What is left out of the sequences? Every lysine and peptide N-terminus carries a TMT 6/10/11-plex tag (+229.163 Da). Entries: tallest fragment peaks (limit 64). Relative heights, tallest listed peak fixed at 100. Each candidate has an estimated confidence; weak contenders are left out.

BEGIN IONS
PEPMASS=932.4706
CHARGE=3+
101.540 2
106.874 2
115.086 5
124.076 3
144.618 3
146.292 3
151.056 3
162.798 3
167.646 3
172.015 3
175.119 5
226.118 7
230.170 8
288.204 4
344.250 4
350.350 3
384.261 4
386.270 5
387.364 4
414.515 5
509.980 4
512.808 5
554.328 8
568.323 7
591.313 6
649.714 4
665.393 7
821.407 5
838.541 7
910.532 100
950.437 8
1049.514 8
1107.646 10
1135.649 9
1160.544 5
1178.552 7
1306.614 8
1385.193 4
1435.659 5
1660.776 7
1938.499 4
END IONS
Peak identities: 175.119 (y1), 591.313 (y5), 821.407 (y7), 950.437 (y8), 1049.514 (y9), 1178.552 (y10), 1306.614 (y12), 1435.659 (y13), 1660.776 (y15), 386.270 (b1), 910.532 (b7), 1135.649 (b9), 568.323 (b9²⁺), 1160.544 (y10-H2O), 665.393 (b5-NH3), 1107.646 (a9), 226.118 (internal PQ), 230.170 (intact tag)
Top hit: RPGAALDPQPQEGAEVETESELSR
Confidence: 0.90
Calculated mass: 2794.3936 Da
Cleavages seen: 11 of 23
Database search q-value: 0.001
From protein: Rab GTPase-binding effector protein 2 (RABEP2, A0A8C0Q5H1)
Position in protein: 17-40
Organism: Canis lupus
Measured neutral mass: 2794.390 Da
Order not fixed by the main ion series: P2-D7, P8-Q9, P10-Q11, G13-A14, T18-E19, S20-S23

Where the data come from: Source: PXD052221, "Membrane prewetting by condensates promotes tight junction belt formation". The material is from Canis lupus familiaris. The sample: strain: MDCK-II. The digesting enzyme was trypsin. Measurements were performed with Orbitrap Fusion Lumos as the instrument.